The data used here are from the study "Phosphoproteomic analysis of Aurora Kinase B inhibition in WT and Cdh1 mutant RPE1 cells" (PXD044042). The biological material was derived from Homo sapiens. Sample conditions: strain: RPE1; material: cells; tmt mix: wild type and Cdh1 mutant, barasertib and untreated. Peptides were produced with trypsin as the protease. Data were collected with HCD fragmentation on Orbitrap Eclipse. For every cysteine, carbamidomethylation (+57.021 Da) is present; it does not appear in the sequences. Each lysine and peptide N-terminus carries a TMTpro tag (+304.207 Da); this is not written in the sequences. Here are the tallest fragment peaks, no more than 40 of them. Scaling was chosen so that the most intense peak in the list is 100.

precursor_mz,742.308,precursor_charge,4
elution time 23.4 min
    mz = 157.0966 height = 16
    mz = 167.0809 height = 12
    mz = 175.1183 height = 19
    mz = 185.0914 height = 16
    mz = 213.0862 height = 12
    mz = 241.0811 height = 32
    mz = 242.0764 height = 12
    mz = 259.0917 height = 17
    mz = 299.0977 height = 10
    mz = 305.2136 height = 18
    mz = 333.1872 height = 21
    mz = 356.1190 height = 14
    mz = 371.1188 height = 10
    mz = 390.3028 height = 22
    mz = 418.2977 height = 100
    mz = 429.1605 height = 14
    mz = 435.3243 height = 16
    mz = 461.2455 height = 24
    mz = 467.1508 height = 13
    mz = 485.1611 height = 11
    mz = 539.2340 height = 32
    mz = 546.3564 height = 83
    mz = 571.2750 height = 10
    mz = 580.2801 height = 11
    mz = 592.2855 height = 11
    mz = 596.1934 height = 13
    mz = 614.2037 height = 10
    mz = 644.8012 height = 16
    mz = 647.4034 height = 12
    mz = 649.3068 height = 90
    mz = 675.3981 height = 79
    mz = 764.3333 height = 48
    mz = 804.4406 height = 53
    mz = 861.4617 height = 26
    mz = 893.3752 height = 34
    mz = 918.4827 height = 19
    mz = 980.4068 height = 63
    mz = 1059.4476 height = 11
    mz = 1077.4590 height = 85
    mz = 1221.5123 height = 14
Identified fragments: 175.1183: y1 +R, 333.1872: y3 +SA, 461.2455: y4 +Q, 592.2855: y5 +M, 649.3068: y6 +G, 764.3333: y7 +D, 893.3752: y8 +E, 980.4068: y9 +S, 1077.4590: y10 +P, 539.2340: y10(2+), 1221.5123: y12 +GS, 418.2977: b1 +L, 546.3564: b2 +Q, 675.3981: b3 +E, 804.4406: b4 +E, 861.4617: b5 +G, 918.4827: b6 +G, 1059.4476: y10-H2O, 390.3028: a1, 647.4034: a3, 157.0966: int(SP-CO), 167.0809: int(SP-H2O), 185.0914: int(SP), 241.0811: int(EE-H2O), 259.0917: int(EE), 429.1605: int(PSED), 305.2136: intact tag
Shortlist:
1. LQEEGGGS(+79.97)DEEETGSPSEDGMQSAR, 98%
Modifications: phosphorylation on S8
Monoisotopic mass: 2965.2093 Da
Intensity explained: 86%
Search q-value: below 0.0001
From protein: Periodic tryptophan protein 1 homolog (PWP1, Q13610)
Protein positions: 43-67
Species: Homo sapiens
Measured neutral mass: 2965.203 Da
Order not shown by the fragments: G7-T13, G14-S15, S23-A24